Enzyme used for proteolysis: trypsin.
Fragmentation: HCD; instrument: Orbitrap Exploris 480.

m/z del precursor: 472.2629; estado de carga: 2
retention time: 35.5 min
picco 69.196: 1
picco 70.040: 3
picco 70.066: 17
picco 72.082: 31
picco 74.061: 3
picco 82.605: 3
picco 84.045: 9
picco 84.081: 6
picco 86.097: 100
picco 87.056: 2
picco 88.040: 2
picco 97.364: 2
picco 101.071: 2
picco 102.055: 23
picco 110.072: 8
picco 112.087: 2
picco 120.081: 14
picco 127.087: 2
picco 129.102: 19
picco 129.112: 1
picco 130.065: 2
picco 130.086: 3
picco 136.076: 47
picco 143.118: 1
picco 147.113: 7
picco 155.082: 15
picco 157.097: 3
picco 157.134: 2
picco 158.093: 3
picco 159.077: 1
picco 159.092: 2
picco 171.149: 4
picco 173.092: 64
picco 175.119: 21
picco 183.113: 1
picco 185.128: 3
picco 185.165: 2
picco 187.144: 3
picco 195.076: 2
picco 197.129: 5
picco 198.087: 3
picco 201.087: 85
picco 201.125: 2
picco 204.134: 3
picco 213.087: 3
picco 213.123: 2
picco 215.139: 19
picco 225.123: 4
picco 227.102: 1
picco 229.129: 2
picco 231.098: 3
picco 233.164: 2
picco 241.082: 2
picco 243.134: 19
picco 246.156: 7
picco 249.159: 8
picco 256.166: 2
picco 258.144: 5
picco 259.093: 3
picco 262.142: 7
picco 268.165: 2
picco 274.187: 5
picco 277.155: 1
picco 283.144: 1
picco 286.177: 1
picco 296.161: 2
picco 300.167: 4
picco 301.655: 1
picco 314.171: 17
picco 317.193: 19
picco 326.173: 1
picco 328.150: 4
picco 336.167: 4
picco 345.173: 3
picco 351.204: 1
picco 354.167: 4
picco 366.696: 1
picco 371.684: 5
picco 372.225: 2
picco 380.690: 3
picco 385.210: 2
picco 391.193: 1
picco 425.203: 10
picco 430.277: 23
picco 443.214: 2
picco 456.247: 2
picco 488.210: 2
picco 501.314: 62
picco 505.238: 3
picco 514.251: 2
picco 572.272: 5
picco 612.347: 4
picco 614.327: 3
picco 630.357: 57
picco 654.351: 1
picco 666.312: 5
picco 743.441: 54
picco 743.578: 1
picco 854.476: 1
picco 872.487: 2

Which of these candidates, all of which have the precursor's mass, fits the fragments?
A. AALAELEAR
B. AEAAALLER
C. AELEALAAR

The answer is AELEALAAR, option C.

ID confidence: 0.99
Peak assignments: 175.119 -> y1, 246.156 -> y2, 317.193 -> y3, 430.277 -> y4, 501.314 -> y5, 630.357 -> y6, 743.441 -> y7, 372.225 -> y7 2+, 872.487 -> y8, 201.087 -> b2, 314.171 -> b3, 443.214 -> b4, 514.251 -> b5, 158.093 -> y1-NH3, 229.129 -> y2-NH3, 300.167 -> y3-NH3, 612.347 -> y6-H2O, 854.476 -> y8-H2O, 296.161 -> b3-H2O, 425.203 -> b4-H2O, 173.092 -> a2, 286.177 -> a3, 157.134 -> internal AL-CO, 185.128 -> internal AL, 215.139 -> internal EL-CO, 225.123 -> internal EL-H2O, 243.134 -> internal EL, 256.166 -> internal ALA, 385.210 -> internal EALA, 84.045 -> Imm-E-H2O, 86.097 -> Imm-L/I, 102.055 -> Imm-E, 112.087 -> Imm-R-NH3, 129.112 -> Imm-R